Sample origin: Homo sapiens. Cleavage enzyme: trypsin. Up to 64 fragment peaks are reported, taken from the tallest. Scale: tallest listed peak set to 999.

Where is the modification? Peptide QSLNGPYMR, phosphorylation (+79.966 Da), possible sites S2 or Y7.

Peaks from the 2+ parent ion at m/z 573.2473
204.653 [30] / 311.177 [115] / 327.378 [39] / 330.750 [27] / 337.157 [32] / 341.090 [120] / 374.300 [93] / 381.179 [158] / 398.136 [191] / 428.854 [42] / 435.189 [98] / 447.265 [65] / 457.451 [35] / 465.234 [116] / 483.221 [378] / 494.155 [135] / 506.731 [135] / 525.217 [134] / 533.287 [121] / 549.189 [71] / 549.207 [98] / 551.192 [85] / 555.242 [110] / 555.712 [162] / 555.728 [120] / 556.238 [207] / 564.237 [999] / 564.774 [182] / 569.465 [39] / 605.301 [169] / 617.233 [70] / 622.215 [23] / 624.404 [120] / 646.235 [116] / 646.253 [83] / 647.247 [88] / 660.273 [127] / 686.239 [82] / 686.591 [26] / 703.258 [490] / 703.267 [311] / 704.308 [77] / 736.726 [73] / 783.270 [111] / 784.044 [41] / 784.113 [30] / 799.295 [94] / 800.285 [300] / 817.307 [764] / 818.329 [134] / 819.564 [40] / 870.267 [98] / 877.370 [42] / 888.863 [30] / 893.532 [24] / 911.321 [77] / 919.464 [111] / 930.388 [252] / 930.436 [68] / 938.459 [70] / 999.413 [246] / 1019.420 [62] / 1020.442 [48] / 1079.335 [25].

When tested against y5 at 703.267, y6 at 817.307 and y7 at 930.388, the placement at Y7 holds and the placement at S2 does not. The location is Y7: QSLNGPY[Phospho]MR.

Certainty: 0.99
Peaks accounted for:
int. PY[Phospho] 341.090
b5-NH3 483.221
y3 549.189
prec-H2O^2 564.237
y4 646.235
y5-NH3 686.239
y5 703.267
y6-NH3 800.285
y6 817.307
y7 930.388
y8-H2O 999.413